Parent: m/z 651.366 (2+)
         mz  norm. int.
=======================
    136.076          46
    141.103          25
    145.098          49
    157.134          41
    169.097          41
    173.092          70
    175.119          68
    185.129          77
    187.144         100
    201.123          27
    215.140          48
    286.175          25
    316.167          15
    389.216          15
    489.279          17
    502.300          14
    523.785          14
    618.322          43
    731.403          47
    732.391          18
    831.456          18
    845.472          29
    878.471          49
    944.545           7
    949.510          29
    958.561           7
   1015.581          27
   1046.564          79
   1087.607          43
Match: LAAPAFLEGVSAR (confidence 99%)
Modifications: none | Calculated mass: 1300.7139 Da | Cleavages seen: 8 of 12 | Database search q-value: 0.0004 | Precursor neutral mass: 1300.717 Da | Residues whose order the peaks leave open: L1-A2, G9-A12
Ion assignments:
* 141.103 = internal-AP-CO
* 157.134 = a2
* 169.097 = internal-AP
* 175.119 = y1
* 185.129 = b2
* 316.167 = internal-PAF
* 489.279 = y5
* 523.785 = y10++
* 618.322 = y6
* 731.403 = y7
* 878.471 = y8
* 949.510 = y9
* 1046.564 = y10
Likely interfering peptide: TAIAIDTIINQK (2+), giving b2 173.092, b3 286.175, y3 389.216, y4 502.300, y7 831.456, y8 944.545, y9 1015.581

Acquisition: Experimental condition: organism: Homo sapiens (ancient); material: dental calculus; extract: demineralized, SP3 protein extraction. Protein digestion was performed with trypsin. For these measurements the instrument was Q Exactive.